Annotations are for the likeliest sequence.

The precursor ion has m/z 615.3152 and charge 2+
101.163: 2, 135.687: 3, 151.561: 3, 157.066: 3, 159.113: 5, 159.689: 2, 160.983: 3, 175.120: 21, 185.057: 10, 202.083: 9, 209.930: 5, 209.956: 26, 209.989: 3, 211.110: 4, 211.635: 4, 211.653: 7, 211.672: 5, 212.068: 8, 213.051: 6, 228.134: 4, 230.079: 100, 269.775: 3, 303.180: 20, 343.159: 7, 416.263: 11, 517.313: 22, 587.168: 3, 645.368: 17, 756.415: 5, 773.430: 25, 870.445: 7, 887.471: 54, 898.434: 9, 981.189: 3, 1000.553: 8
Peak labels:
m/z 175.120: y(1)+
m/z 202.083: a(2)+
m/z 212.068: b(2)-H2O+
m/z 213.051: b(2)-NH3+
m/z 228.134: internal NI
m/z 230.079: b(2)+
m/z 303.180: y(2)+
m/z 343.159: b(3)+
m/z 416.263: y(3)+
m/z 517.313: y(4)+
m/z 645.368: y(5)+
m/z 773.430: y(6)+
m/z 870.445: y(7)-NH3+
m/z 887.471: y(7)+
m/z 1000.553: y(8)+
Best match: DNINQQTLQR [secure]
Theoretical neutral mass: 1228.6160 Da
Precursor error: -0.1 ppm
Bond coverage: 8 of 9
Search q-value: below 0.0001
Source protein: Uncharacterized transporter YdgF (ydgF, P96704)
Protein positions: 8-17
Organism: Bacillus subtilis
Neutral mass: 1228.616 Da
Order not shown by the fragments: D1-N2

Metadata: Derived from Bacillus subtilis subsp. subtilis str. 168. Recorded for this sample: strain: 168. Peptides were produced with trypsin as the protease. Spectra were acquired on Q Exactive.